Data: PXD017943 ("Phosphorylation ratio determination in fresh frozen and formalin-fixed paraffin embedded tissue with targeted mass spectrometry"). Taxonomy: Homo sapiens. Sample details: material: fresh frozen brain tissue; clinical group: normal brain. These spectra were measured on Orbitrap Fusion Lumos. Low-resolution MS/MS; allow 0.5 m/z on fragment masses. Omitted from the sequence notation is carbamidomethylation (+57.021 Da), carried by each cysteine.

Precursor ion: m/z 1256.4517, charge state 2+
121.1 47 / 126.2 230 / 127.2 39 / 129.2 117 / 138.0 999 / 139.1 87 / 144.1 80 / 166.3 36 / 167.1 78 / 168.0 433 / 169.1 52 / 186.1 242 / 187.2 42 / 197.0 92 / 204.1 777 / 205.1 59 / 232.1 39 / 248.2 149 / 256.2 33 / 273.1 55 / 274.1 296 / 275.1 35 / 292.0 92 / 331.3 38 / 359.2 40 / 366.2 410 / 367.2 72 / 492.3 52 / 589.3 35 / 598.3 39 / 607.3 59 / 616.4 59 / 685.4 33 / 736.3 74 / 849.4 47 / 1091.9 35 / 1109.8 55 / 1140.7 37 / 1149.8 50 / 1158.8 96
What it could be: unidentified
Precursor neutral mass: 2510.889 Da